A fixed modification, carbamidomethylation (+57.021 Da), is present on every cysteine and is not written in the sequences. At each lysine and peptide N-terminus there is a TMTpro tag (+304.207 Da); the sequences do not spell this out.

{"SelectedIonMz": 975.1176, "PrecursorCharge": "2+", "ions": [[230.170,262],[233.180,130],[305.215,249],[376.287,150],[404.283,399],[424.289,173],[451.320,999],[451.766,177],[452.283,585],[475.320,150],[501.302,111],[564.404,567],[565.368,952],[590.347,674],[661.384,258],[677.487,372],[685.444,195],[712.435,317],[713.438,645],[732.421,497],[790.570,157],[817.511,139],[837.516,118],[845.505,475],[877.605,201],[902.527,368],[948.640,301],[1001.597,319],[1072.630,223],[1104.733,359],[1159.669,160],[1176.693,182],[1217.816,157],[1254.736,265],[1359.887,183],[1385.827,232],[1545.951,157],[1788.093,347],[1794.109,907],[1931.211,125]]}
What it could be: {"VADAALGVASLLLK": 0.99}
Calculated monoisotopic mass: 1948.2218 Da
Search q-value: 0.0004
Protein: Sedoheptulokinase (SHPK, A0A9F2RDY8)
Position in protein: 461-474
Protein's organism: Python bivittatus
Neutral mass: 1948.221 Da
Matched peaks: y1 (451.320), y2 (564.404), y3 (677.487), y4 (790.570), y5 (877.605), y6 (948.640), y8 (1104.733), y9 (1217.816), y11 (1359.887), y13 (1545.951), b1 (404.283), b2 (475.320), b3 (590.347), b4 (661.384), b5 (732.421), b6 (845.505), b7 (902.527), b8 (1001.597), b9 (1072.630), b10 (1159.669), b12 (1385.827), b11-H2O (1254.736), a1 (376.287), a6 (817.511), tag ion (305.215)

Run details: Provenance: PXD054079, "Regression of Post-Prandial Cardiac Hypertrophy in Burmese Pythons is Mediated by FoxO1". Source species: Python bivittatus. The sample: material: heart ventricle tissue; mixed: pooled feeding timepoints (TMT multiplex). Proteolysis was carried out with trypsin. The mass spectrometer used for acquisition was Q Exactive HF-X. Note that fragments of known charge are reported as if singly charged.